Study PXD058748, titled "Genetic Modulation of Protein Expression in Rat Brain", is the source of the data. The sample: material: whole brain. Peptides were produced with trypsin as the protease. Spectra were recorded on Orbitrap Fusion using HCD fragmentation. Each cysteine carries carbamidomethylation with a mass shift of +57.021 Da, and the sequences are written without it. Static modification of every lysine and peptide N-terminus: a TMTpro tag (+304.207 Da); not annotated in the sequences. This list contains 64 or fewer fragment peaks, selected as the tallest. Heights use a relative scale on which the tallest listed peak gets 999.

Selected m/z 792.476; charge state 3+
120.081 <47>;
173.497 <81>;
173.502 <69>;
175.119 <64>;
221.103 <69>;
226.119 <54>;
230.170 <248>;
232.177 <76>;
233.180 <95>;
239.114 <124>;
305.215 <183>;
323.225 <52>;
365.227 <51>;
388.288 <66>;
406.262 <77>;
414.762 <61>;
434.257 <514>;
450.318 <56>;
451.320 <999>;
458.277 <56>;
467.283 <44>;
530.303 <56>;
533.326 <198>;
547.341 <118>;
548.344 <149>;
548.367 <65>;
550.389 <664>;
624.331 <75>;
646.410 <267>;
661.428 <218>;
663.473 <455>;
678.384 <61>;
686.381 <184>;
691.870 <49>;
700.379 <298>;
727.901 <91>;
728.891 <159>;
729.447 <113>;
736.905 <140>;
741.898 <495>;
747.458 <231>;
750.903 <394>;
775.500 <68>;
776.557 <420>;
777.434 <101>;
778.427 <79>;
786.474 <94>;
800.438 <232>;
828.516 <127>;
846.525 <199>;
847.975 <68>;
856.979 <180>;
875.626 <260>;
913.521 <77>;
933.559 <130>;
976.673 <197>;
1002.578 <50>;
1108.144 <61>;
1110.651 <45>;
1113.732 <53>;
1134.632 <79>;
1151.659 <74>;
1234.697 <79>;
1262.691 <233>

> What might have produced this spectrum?
EVLTVSSGGQHTVLLVK - 0.99

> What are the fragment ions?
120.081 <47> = ?;
173.497 <81> = ?;
173.502 <69> = ?;
175.119 <64> = ?;
221.103 <69> = int. HT-H2O;
226.119 <54> = ?;
230.170 <248> = ?;
232.177 <76> = ?;
233.180 <95> = ?;
239.114 <124> = int. HT;
305.215 <183> = intact tag;
323.225 <52> = ?;
365.227 <51> = ?;
388.288 <66> = ?;
406.262 <77> = a1;
414.762 <61> = ?;
434.257 <514> = b1;
450.318 <56> = ?;
451.320 <999> = y1;
458.277 <56> = ?;
467.283 <44> = ?;
530.303 <56> = ?;
533.326 <198> = b2;
547.341 <118> = ?;
548.344 <149> = ?;
548.367 <65> = y7-H2O^2+;
550.389 <664> = y2;
624.331 <75> = ?;
646.410 <267> = b3;
661.428 <218> = ?;
663.473 <455> = y3;
678.384 <61> = ?;
686.381 <184> = ?;
691.870 <49> = b11-NH3^2+;
700.379 <298> = b11^2+;
727.901 <91> = ?;
728.891 <159> = ?;
729.447 <113> = b4-H2O;
736.905 <140> = ?;
741.898 <495> = b12-H2O^2+;
747.458 <231> = b4;
750.903 <394> = b12^2+;
775.500 <68> = ?;
776.557 <420> = y4;
777.434 <101> = ?;
778.427 <79> = ?;
786.474 <94> = precursor-H2O^3+;
800.438 <232> = b13^2+;
828.516 <127> = b5-H2O;
846.525 <199> = b5;
847.975 <68> = b14-H2O^2+;
856.979 <180> = b14^2+;
875.626 <260> = y5;
913.521 <77> = b15^2+;
933.559 <130> = b6;
976.673 <197> = y6;
1002.578 <50> = b7-H2O;
1108.144 <61> = ?;
1110.651 <45> = ?;
1113.732 <53> = y7;
1134.632 <79> = b9;
1151.659 <74> = ?;
1234.697 <79> = a10;
1262.691 <233> = b10

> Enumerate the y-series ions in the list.
y1, y2, y3, y4, y5, y6 and y7.

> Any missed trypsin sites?
Missed cleavages: none.